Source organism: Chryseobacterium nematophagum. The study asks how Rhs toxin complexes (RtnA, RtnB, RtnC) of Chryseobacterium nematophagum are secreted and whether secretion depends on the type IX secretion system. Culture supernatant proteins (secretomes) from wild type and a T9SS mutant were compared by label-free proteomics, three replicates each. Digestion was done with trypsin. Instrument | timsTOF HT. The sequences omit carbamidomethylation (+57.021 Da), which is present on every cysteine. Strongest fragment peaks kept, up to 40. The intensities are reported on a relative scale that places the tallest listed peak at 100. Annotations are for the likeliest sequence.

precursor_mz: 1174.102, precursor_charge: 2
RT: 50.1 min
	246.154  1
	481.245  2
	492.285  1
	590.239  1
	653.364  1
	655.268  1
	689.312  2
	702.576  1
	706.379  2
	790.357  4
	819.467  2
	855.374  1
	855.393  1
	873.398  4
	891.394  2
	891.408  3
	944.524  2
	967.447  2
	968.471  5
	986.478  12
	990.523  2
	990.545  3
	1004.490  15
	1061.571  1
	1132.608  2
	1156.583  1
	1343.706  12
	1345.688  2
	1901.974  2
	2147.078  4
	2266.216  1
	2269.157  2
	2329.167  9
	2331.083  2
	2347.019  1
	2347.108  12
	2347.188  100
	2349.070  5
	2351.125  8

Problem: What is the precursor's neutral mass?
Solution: 2346.189 Da, where the mass equals 2 times (m/z − 1.00728).

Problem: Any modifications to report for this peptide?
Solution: None to report.

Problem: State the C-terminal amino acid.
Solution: R, arginine.

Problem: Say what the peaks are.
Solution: 246.154 = y2, 492.285 = y4, 689.312 = b8, 706.379 = y6, 790.357 = b9, 819.467 = y7, 873.398 = b10-H2O, 891.408 = b10, 986.478 = b11-H2O, 990.545 = y9, 1004.490 = b11, 1061.571 = y10, 1132.608 = y11, 1343.706 = y13, 1901.974 = y19, 2147.078 = y22, 2347.188 = parent

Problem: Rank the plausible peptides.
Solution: SLTGSAGDTTIPNAAGNLDVFVAR - 0.99

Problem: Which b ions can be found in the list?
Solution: b8, b9, b10 and b11.

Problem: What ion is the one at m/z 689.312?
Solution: Ion b8 is the peak at m/z 689.312: the first 8 residues (SLTGSAGD), charge 1+.